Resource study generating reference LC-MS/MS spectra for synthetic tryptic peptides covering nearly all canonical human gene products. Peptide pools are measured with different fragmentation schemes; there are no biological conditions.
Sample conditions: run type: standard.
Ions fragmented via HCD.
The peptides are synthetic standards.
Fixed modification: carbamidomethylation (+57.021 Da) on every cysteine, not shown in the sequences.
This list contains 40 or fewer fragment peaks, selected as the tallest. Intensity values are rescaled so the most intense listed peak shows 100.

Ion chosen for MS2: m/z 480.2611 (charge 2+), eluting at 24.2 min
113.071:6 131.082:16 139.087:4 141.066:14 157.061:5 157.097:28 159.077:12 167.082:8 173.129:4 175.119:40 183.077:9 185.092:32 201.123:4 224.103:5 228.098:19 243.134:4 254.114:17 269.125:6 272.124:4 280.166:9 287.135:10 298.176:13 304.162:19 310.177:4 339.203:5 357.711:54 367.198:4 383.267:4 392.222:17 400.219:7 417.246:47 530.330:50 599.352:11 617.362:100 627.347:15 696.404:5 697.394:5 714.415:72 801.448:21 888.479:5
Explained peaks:
175.12,y1 +R
304.16,y2 +E
417.25,y3 +I
530.33,y4 +L
617.36,y5 +S
714.42,y6 +P
357.71,y6++
801.45,y7 +S
888.48,y8 +S
159.08,b2 +AS
287.14,y2-NH3
400.22,y3-NH3
599.35,y5-H2O
696.40,y6-H2O
697.39,y6-NH3
392.22,y7-H2O++
141.07,b2-H2O
228.10,b3-H2O
131.08,a2
157.10,internal SP-CO
167.08,internal SP-H2O
173.13,internal SL-CO
185.09,internal SP
201.12,internal SL
243.13,internal IE
254.11,internal SSP-H2O
272.12,internal SSP
280.17,internal PSL-H2O
298.18,internal PSL
Likeliest peptide: ASSPSLIER
Certainty: 99%
PTMs: none | Elemental formula: C40H70N12O15 | Calculated mass: 958.5084 Da | Error: -0.7 ppm | Intensity explained: 91% | Precursor neutral mass: 958.508 Da | Order not fixed by the main ion series: none